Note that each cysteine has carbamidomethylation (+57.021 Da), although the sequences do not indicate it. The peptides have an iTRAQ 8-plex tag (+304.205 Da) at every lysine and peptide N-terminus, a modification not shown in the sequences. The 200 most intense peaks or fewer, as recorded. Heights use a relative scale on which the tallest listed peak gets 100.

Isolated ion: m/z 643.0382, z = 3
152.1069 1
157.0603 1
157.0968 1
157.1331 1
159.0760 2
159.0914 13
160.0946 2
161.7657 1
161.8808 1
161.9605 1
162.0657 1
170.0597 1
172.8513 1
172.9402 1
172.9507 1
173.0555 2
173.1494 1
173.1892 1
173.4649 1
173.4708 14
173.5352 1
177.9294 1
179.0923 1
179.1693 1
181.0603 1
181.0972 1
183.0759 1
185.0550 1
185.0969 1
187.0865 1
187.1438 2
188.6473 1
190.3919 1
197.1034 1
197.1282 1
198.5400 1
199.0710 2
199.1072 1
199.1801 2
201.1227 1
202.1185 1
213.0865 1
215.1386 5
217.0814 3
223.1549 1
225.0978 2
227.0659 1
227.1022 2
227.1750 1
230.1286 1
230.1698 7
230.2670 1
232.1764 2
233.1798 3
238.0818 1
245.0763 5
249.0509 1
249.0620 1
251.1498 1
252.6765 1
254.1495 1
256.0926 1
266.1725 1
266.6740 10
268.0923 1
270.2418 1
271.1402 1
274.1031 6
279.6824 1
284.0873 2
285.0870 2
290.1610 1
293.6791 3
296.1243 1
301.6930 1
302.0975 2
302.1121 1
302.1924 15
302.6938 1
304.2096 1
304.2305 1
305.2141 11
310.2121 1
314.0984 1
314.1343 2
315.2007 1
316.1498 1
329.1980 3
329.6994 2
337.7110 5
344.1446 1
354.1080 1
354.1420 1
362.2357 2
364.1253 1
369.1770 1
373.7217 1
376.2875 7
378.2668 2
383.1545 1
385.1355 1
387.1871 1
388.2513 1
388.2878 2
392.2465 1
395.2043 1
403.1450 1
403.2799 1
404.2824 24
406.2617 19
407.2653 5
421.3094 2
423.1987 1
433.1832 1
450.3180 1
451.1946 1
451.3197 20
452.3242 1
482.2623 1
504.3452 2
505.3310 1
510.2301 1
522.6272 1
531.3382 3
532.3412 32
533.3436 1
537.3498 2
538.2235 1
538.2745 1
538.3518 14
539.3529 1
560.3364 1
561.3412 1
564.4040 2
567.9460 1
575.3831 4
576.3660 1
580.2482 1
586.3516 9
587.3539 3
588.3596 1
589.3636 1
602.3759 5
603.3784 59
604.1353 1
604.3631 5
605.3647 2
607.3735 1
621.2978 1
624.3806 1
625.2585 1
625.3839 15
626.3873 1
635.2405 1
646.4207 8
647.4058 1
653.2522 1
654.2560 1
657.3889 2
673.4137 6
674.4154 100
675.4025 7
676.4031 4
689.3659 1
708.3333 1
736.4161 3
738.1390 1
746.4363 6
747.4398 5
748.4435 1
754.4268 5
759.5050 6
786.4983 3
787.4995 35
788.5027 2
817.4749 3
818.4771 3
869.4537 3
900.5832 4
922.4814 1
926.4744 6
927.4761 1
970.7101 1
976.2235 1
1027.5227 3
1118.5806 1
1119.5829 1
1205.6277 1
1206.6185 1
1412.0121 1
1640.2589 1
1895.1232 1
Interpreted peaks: 451.3197 [y1 +K], 538.3518 [y2 +S], 625.3839 [y3 +S], 754.4268 [y4 +E], 869.4537 [y5 +D], 926.4744 [y6 +G], 1027.5227 [y7 +T], 404.2824 [b1 +V], 532.3412 [b2 +Q], 603.3784 [b3 +A], 674.4154 [b4 +A], 787.4995 [b5 +I], 900.5832 [b6 +L], 607.3735 [y3-H2O], 736.4161 [y4-H2O], 586.3516 [b3-NH3], 657.3889 [b4-NH3], 376.2875 [a1], 504.3452 [a2], 575.3831 [a3], 646.4207 [a4], 759.5050 [a5], 159.0760 [internal-TG], 173.0555 [internal-GD], 187.1438 [internal-LT-CO], 197.1282 [internal-LT-H2O], 199.0710 [internal-ES-H2O], 199.1801 [internal-IL-CO], 215.1386 [internal-LT], 217.0814 [internal-ES], 227.0659 [internal-DE-H2O], 227.1750 [internal-IL], 245.0763 [internal-DE], 256.0926 [internal-TGD-H2O], 271.1402 [internal-QAA], 274.1031 [internal-TGD], 284.0873 [internal-GDE-H2O], 302.0975 [internal-GDE], 387.1871 [internal-LTGD], 403.1450 [internal-TGDE], 305.2141 [intact tag], 452.3242 [y1 iso1], 533.3436 [b2 iso1], 539.3529 [y2 iso1], 587.3539 [b3-NH3 iso1], 588.3596 [b3-NH3 iso2], 626.3873 [y3 iso1], 788.5027 [b5 iso1], 927.4761 [y6 iso1]
Shortlist: {"VQAAILTGDESSK": 0.99}
Chemical formula: C69[13C]14H143N21[15N]2O28 | Calculated mass: 1926.0883 Da | Mass error: +2.3 ppm | Bond coverage: 12 of 12 | Observed mass: 1926.093 Da

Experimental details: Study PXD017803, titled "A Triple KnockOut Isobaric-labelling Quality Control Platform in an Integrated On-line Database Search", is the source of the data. The biological material was derived from Saccharomyces cerevisiae. Peptides were generated by digestion with trypsin. Precursors were fragmented using HCD.